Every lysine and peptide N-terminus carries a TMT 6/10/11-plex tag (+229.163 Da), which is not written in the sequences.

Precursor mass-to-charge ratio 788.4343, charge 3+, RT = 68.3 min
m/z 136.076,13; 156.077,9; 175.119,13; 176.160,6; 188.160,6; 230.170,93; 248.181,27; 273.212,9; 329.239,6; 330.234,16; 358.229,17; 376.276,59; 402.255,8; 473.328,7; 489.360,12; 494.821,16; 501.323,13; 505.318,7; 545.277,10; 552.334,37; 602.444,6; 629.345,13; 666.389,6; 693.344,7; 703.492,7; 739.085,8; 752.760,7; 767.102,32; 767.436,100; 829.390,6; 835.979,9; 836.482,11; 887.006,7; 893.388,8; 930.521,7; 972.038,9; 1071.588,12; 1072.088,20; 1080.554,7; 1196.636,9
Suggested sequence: QM(ox)STPIELDDRETLIK (0.99)
Elemental formula: C96[13C]8H177N23[15N]2O34S
Calculated mass: 2362.2820 Da
Mass error: -0.4 ppm
Backbone bonds with an ion: 9 of 15
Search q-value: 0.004
From protein: T-complex protein 1 subunit delta (CCT4, Q9VK69)
Location: 143-158
Matched peaks:
230.170	tag ion
330.234	a1
358.229	b1
376.276	y1
489.360	y2
494.821	y6++
552.334	y7++
602.444	y3
629.345	b4-CH4SO
666.389	y9++
693.344	b4
703.492	y4
767.102	prec-CH4SO+++
835.979	y12++
836.482	y12++ iso1
1196.636	b9-CH4SO

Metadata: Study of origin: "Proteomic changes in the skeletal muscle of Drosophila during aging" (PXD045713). In terms of species, the sample is from Drosophila melanogaster. Conditions of this sample: run type: fraction series; strain: w1118; material: thorax (skeletal muscle), male; mixed conditions: age 1 week and 8 weeks; fraction: 13. Proteolytic enzyme: trypsin. MS/MS on Orbitrap Fusion, fragmentation by HCD.